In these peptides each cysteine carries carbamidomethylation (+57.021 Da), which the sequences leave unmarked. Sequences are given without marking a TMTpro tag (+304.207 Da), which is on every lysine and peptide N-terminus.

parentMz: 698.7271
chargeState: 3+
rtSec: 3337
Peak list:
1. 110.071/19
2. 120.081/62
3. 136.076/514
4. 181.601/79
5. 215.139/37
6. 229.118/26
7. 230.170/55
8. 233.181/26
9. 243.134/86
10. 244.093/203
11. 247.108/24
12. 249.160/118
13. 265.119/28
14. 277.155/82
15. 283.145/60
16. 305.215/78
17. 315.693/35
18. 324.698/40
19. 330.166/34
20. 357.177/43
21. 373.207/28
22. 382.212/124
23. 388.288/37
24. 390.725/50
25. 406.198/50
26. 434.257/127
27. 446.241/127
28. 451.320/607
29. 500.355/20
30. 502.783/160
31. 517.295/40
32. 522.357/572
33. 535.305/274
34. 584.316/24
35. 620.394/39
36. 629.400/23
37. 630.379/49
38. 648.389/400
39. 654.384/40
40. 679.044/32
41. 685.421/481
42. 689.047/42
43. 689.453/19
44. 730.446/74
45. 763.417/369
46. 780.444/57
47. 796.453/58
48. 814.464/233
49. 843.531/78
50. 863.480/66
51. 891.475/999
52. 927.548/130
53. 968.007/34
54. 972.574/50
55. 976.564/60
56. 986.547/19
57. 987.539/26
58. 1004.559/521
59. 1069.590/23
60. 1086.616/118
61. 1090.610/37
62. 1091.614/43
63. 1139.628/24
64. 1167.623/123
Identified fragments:
b5 891.475
y1 451.320
y2 522.357
b6 1004.559
imm Y 136.076
y3 685.421
b3 648.389
b4 763.417
b2 535.305
y4 814.464
int(DQ) 244.093
y5 927.548
b1 434.257
b7 1167.623
int(LY-28) 249.160
int(LE) 243.134
int(LY) 277.155
cleaved tag 305.215
a5 863.480
a6 976.564
y4-18 796.453
y10^2+ 780.444
int(YLE) 406.198
b3-18 630.379
int(IDQ) 357.177
y6 M+1 1091.614
b2-18 517.295
a3 620.394
y6 1090.610
int(TI) 215.139
int(TID) 330.166
b6-17 987.539
int(ID) 229.118
a7 1139.628
b6-18 986.547
Candidate sequences:
  ETIDQLYLEYAK 0.99
Mods: only the fixed ones
Precursor mass error: +2.5 ppm
From protein: Alpha-actinin-1 (Actn1, Q7TPR4)
Location: 505-516
Measured neutral mass: 2093.159 Da
Termini: one end was not made by the enzyme

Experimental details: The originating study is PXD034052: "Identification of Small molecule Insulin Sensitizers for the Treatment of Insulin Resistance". Organism of origin: Mus musculus. Conditions of this sample: multiplex: pooled TMTpro-16plex channels of mixed experimental conditions. Proteolysis: trypsin. The measurements used Orbitrap Eclipse as the mass spectrometer and HCD for fragmentation.